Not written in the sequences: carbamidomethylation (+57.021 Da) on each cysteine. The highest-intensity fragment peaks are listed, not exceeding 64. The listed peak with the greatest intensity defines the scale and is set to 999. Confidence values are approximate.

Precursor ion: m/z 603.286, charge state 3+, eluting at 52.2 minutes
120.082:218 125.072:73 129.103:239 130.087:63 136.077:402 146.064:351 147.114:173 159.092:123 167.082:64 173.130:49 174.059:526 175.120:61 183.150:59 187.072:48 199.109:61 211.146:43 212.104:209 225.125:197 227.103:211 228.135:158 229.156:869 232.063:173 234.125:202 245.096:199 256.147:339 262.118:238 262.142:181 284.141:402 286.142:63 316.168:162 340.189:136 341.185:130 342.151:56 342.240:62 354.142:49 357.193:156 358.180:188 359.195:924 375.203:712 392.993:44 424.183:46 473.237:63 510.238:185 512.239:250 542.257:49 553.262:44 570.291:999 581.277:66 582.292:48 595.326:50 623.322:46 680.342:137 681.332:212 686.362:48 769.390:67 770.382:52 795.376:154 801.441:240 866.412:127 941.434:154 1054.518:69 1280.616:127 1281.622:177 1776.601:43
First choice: [Acetyl]-MAPWPELGDAQPNPDK
Confidence in the match: 0.99
Cleavages seen: 12 of 15
Source protein: Sodium-dependent phosphate transport protein 2B (SLC34A2, O95436)
Taxon: Homo sapiens
Precursor neutral mass: 1806.836 Da
Residues whose order the peaks leave open: P5-E6, G8-D9, A10-Q11
Fragment annotation:
ion	m/z
y1-H2O+	129.103
y1-NH3+	130.087
a1+	146.064
y1+	147.114
imm W	159.092
b1+	174.059
b2+	245.096
y2+	262.142
LGD internal	286.142
PEL internal	340.189
y3-H2O+	341.185
b3+	342.151
y3+	359.195
PNPD internal	424.183
y4+	473.237
PWPE internal	510.238
PELGD internal	512.239
y5-NH3+	553.262
y5+	570.291
PWPEL internal	623.322
y6-H2O+	680.342
y7+	769.390
y8-H2O+	866.412
y9+	941.434
y10+	1054.518
y12+	1280.616
y12+ M+1	1281.622

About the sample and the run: The sample was prepared from Homo sapiens. The proteins underwent trypsin digestion. Fragmentation technique: HCD.